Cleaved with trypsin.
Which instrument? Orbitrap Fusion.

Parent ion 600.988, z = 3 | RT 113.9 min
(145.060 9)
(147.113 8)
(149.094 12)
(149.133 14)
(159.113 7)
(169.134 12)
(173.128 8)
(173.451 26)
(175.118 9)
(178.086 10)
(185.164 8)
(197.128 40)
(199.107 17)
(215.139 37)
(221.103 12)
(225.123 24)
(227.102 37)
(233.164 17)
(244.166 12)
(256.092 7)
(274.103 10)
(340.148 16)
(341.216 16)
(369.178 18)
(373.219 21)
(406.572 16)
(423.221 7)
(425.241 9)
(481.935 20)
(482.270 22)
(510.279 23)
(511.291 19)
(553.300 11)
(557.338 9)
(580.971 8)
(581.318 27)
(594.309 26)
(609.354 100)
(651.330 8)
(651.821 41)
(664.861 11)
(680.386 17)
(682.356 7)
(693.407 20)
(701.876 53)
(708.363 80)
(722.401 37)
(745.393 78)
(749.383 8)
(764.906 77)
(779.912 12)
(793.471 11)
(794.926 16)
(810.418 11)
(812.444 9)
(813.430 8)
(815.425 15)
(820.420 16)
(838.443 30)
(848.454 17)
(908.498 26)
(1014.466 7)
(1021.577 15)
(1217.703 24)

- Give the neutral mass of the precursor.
  It comes to 1799.942 Da, via (m/z − 1.00728) × 3.

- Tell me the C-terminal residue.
  Residue: arginine (R).

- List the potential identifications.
  ELDPEPVLDLVAHPTR - 0.99

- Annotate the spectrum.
  175.118 (y1), 373.219 (y3), 510.279 (y4), 581.318 (y5), 680.386 (y6), 793.471 (y7), 908.498 (y8), 1021.577 (y9), 511.291 (y9^2), 1217.703 (y11), 609.354 (y11^2), 722.401 (y13^2), 481.935 (y13^3), 779.912 (y14^2), 664.861 (y12-18^2), 225.123 (b2-18), 340.148 (b3-18), 215.139 (a2), 425.241 (internal-PVLD), 482.270 (y13^3 iso1)